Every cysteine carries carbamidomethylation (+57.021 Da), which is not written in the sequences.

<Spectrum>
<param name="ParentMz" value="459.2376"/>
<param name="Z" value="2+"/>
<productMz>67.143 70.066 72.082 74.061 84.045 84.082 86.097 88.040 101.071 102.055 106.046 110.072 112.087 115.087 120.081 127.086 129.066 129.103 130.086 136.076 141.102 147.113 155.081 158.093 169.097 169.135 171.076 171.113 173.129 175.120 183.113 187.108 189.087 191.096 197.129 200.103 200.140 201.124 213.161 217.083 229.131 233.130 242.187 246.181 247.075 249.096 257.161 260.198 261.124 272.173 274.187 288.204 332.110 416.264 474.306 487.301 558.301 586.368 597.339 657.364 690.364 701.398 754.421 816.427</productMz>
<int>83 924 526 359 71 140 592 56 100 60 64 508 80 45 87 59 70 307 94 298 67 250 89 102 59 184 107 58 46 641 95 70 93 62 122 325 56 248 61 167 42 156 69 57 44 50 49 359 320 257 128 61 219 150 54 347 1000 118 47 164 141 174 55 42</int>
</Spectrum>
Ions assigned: 175.12: y1+ | 288.20: y2+ | 416.26: y4+ | 487.30: y5+ | 586.37: y6+ | 701.40: y7+ | 816.43: y8+ | 217.08: b2+ | 332.11: b3+ | 158.09: y1-NH3+ | 74.06: a1+ | 189.09: a2+ | 200.10: internal-AGA | 72.08: imm V | 86.10: imm L/I | 88.04: imm D | 112.09: imm R-NH3
Rank 1: TDDVAGALR (99%)
PTMs: none; Bond coverage: 7 of 8; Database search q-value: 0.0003; Source protein: D-inositol 3-phosphate glycosyltransferase (tagE1, A0ABY3Z5T1); Species: Streptomyces rimosus; Measured neutral mass: 916.461 Da; Stretches of unproven order: G6-A7

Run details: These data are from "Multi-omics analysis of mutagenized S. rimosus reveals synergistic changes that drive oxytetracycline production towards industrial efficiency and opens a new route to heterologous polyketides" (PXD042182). Derived from Streptomyces rimosus subsp. rimosus. Multi-omics comparison of wild-type Streptomyces rimosus with a classical-mutagenesis oxytetracycline hyperproducer, and a derivative in which the oxytetracycline cluster was deleted, grown in mannitol minimal medium. Label-free proteomes were taken during the oxytetracycline production phase (24 h) in biological triplicates. The runs here are MaxQuant peak-list partitions that each contain spectra from all samples. Experimental condition: material: cells. Proteins were subjected to digestion with trypsin. Data were collected on Q Exactive HF. Fragment peaks have been charge-reduced to 1+ wherever their charge could be determined.